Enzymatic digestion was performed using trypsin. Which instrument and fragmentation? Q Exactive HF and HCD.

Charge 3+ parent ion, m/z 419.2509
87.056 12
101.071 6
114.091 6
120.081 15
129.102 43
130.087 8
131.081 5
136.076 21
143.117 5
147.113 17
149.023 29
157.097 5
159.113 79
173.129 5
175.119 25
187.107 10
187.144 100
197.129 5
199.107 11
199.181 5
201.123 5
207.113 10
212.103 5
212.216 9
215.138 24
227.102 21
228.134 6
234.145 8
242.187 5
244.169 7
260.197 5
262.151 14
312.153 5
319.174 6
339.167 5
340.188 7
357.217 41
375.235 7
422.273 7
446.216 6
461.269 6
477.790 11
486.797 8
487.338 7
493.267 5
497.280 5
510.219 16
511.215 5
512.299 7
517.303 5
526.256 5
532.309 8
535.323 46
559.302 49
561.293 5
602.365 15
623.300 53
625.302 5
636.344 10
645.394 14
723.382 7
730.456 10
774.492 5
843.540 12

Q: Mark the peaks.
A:
175.119 → y1 +R
487.338 → y4 +ALK
244.169 → y4²⁺
602.365 → y5 +D
730.456 → y6 +K
843.540 → y7 +L
422.273 → y7²⁺
486.797 → y8²⁺ +E
535.323 → y9²⁺ +P
187.107 → b2 +SV
357.217 → y6-NH3²⁺
477.790 → y8-H2O²⁺
532.309 → b10-H2O²⁺
159.113 → a2
340.188 → internal-PEL

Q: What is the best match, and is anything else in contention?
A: SVPELKDALKR
Estimated probability: 99%

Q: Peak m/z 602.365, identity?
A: m/z 602.365 corresponds to y5, i.e. the last 5 residues (DALKR), charge 1+.